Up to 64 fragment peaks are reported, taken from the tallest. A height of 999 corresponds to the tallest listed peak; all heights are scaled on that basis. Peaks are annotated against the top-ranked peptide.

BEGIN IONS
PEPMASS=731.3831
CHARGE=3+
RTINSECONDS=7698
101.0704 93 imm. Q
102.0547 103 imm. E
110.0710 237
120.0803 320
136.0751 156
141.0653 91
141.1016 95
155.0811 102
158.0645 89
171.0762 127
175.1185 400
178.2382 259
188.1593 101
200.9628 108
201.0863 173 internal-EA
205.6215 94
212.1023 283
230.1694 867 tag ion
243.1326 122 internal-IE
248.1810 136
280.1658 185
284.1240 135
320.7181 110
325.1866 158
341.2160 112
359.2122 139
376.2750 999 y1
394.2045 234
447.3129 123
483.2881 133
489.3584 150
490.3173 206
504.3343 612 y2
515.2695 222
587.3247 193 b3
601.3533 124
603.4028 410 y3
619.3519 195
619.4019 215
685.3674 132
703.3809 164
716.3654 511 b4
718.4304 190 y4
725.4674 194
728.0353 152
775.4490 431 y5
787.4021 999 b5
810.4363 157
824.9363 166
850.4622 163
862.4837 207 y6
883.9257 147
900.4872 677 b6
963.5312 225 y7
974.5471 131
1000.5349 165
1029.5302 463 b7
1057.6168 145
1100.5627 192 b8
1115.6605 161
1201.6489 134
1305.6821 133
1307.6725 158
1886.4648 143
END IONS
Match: [TMT6plex]-DIEEAIEAETSGDVQK[TMT6plex] (confident, 99%)
Modifications: a TMT 6/10/11-plex tag on the N-terminus and a TMT 6/10/11-plex tag on K16
Formula: C87[13C]8H156N20[15N]2O36
Monoisotopic mass: 2191.1262 Da
Error: +0.6 ppm
From protein: Annexin (ANXA13, A0ABI7YC11)
Measured neutral mass: 2191.127 Da
Order not fixed by the main ion series: D1-E3

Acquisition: Organism of origin: Felis catus. Sample conditions: material: kidney cortex. The digesting enzyme was trypsin. Instrument | Orbitrap Fusion Lumos.